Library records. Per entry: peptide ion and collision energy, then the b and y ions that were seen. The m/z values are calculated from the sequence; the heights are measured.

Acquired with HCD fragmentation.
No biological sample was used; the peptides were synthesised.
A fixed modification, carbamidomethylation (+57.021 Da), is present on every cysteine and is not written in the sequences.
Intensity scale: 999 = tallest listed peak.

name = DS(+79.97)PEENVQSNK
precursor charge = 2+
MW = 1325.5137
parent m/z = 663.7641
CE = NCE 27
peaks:
* 147.113 = 90 <y1>
* 261.156 = 130 <y2>
* 283.033 = 130 <b2>
* 348.188 = 480 <y3>
* 476.246 = 360 <y4>
* 509.128 = 50 <b4>
* 522.751 = 999 <y9(2+)>
* 575.315 = 150 <y5>
* 638.171 = 30 <b5>
* 689.358 = 350 <y6>
* 818.400 = 350 <y7>
* 851.282 = 50 <b7>
* 947.443 = 260 <y8>
* 1044.496 = 210 <y9>
//

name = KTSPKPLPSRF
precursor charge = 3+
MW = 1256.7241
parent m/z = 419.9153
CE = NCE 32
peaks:
* 166.086 = 20 <y1>
* 230.150 = 20 <b2>
* 253.640 = 80 <y4(2+)>
* 317.182 = 40 <b3>
* 320.195 = 50 <b6(2+)>
* 358.708 = 40 <y6(2+)>
* 376.737 = 30 <b7(2+)>
* 409.219 = 60 <y3>
* 414.235 = 50 <b4>
* 422.756 = 30 <y7(2+)>
* 471.282 = 30 <y8(2+)>
* 506.272 = 999 <y4>
* 514.798 = 50 <y9(2+)>
* 542.330 = 80 <b5>
* 565.322 = 50 <y10(2+)>
* 619.356 = 100 <y5>
* 716.409 = 480 <y6>
* 844.504 = 20 <y7>
* 941.557 = 20 <y8>
//

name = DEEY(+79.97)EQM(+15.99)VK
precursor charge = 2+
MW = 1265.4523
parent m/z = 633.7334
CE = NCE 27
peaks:
* 147.113 = 260 <y1>
* 245.077 = 999 <b2>
* 246.181 = 190 <y2>
* 374.119 = 320 <b3>
* 393.217 = 260 <y3>
* 511.699 = 559 <y7(2+)>
* 521.275 = 300 <y4>
* 576.220 = 50 <y8(2+)>
* 617.149 = 150 <b4>
* 650.318 = 470 <y5>
* 746.192 = 70 <b5>
* 874.250 = 60 <b6>
* 893.347 = 839 <y6>
* 1021.286 = 60 <b7>
* 1022.390 = 809 <y7>
//